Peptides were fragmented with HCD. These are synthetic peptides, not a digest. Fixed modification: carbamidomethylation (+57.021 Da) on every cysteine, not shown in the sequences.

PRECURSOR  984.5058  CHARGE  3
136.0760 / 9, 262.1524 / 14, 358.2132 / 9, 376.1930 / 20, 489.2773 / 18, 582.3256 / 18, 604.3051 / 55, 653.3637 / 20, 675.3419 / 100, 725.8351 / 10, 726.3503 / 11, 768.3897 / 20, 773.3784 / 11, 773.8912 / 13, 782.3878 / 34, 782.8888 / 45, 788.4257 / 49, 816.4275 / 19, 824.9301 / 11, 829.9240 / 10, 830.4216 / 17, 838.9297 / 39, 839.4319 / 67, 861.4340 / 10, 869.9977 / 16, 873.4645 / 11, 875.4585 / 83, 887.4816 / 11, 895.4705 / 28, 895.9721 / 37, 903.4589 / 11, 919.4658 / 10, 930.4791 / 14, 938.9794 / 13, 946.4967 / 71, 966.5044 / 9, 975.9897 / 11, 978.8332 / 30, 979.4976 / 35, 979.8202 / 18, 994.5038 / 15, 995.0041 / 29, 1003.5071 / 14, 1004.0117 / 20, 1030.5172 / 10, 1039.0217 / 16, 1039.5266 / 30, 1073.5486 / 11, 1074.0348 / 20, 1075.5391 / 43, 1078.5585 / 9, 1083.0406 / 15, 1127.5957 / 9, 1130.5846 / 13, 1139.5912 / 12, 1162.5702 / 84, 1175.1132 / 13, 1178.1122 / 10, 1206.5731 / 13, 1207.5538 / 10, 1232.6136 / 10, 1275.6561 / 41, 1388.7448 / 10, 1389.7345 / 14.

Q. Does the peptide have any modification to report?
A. No.

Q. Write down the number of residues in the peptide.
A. Length: 27 residues.

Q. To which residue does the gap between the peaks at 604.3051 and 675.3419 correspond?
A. They sit 71.0368 apart, and that matches alanine (A) (residue mass 71.0371).

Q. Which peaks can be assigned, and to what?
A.
m/z 262.1524: y2 +SR
m/z 376.1930: y3 +N
m/z 489.2773: y4 +L
m/z 604.3051: y5 +D
m/z 675.3419: y6 +A
m/z 788.4257: y7 +L
m/z 875.4585: y8 +S
m/z 946.4967: y9 +A
m/z 1075.5391: y10 +E
m/z 1162.5702: y11 +S
m/z 1275.6561: y12 +L
m/z 1388.7448: y13 +I
m/z 582.3256: b5
m/z 653.3637: b6 +A
m/z 816.4275: b7 +Y
m/z 903.4589: b8 +S
m/z 1206.5731: b11 +DTS
m/z 782.3878: b14++ +PFL
m/z 838.9297: b15++ +I
m/z 895.4705: b16++ +L
m/z 938.9794: b17++ +S
m/z 1003.5071: b18++ +E
m/z 1039.0217: b19++ +A
m/z 773.3784: b14-H2O++
m/z 829.9240: b15-H2O++
m/z 830.4216: b15-NH3++
m/z 930.4791: b17-NH3++
m/z 994.5038: b18-H2O++
m/z 995.0041: b18-NH3++
m/z 1030.5172: b19-NH3++
m/z 1073.5486: b20-H2O++
m/z 1074.0348: b20-NH3++
m/z 1130.5846: b21-NH3++
m/z 978.8332: parent-NH3+++
m/z 358.2132: int PFL
m/z 136.0760: Imm-Y
m/z 782.8888: b14++ 13C
m/z 839.4319: b15++ 13C
m/z 895.9721: b16++ 13C
m/z 1004.0117: b18++ 13C
m/z 1039.5266: b19++ 13C

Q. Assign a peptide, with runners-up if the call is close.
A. PKDQIAYSDTSPFLILSEASLADLNSR 0.99